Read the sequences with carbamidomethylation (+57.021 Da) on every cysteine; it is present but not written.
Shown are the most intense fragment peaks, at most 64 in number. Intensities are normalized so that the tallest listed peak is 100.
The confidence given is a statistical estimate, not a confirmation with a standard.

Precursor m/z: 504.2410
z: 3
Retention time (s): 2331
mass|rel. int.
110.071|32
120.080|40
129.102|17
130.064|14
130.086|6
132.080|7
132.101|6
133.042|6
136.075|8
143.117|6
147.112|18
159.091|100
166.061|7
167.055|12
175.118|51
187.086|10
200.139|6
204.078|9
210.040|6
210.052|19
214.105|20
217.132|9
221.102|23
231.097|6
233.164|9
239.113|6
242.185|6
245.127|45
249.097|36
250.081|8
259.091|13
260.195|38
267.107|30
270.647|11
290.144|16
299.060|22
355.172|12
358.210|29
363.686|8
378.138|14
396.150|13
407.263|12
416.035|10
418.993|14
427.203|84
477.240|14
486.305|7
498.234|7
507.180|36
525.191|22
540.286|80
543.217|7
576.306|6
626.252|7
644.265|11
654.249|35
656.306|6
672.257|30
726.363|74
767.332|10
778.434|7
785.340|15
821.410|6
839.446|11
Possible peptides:
1. EHEEFIWLHDR (confidence 99%)
PTMs: none | Chemical formula: C69H95N19O20 | Calculated monoisotopic mass: 1509.7001 Da | Precursor error: +0.7 ppm | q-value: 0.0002 | Protein match: Sorting nexin (LOC116301225, A0A6P8IHR3) | Position in protein: 66-76 | Order not shown by the fragments: E1-H2
Peak labels: Imm-H = 110.07, Imm-F = 120.08, Imm-W = 159.09, y1+ = 175.12, y3++ = 214.11, EE-CO internal = 231.10, a2+ = 239.11, b2-H2O+ = 249.10, EE internal = 259.09, b2+ = 267.11, y4++ = 270.65, y2+ = 290.14, y5-NH3++ = 355.17, y5++ = 363.69, b3-H2O+ = 378.14, b3+ = 396.15, y3+ = 427.20, prec-H2O+++ = 498.23, b4-H2O+ = 507.18, b4+ = 525.19, y4+ = 540.29, HEEF internal = 543.22, a5+ = 644.27, b5-H2O+ = 654.25, b5+ = 672.26, y5+ = 726.36, b6-H2O+ = 767.33, b6+ = 785.34, y6+ = 839.45

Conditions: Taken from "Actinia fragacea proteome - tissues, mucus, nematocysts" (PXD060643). The analysed material came from Actinia fragacea. Recorded for this sample: extract: SDT buffer protein extract, trypsin digest. Peptides were generated by digestion with trypsin. Acquisition instrument: Q Exactive HF.